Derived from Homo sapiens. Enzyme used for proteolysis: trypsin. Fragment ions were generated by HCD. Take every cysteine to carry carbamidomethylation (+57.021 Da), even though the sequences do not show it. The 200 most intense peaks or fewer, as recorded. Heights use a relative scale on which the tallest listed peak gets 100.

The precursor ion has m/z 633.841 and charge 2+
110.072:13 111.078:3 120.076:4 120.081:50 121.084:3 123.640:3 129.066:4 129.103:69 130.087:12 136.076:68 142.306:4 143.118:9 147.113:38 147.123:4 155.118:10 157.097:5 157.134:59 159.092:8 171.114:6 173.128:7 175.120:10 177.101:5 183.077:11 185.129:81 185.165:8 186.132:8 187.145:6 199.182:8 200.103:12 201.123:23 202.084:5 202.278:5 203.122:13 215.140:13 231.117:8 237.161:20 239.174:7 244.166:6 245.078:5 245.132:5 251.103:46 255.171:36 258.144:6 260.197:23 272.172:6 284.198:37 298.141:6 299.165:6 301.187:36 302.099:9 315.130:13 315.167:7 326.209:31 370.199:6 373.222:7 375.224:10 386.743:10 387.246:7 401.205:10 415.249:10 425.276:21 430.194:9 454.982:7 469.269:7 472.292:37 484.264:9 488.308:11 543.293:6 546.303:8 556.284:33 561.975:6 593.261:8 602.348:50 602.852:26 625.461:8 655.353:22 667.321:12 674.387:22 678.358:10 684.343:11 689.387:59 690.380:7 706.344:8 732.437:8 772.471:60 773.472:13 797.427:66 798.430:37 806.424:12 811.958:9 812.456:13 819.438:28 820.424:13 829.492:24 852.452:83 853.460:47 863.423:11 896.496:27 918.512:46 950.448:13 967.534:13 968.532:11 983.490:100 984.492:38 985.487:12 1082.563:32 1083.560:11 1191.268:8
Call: ALVMYSNLDLK
Conf.: 99%
Bonds covered: 9 of 10 | Taxon: Homo sapiens | Residues whose order the peaks leave open: A1-L2
Matched peaks:
- y8, 983.49
- y7, 852.45
- b2, 185.13
- y1-18, 129.10
- Imm-Y, 136.08
- y6, 689.39
- a2, 157.13
- y5, 602.35
- y7 isotope, 853.46
- y1, 147.11
- y8 isotope, 984.49
- b3, 284.20
- y9, 1082.56
- y2, 260.20
- y1-17, 130.09
- y8 2nd isotope, 985.49
- y4, 488.31
- y9 isotope, 1083.56
- y3, 375.22
- SNLD internal, 430.19
- b2 isotope, 186.13
- SNL internal, 315.17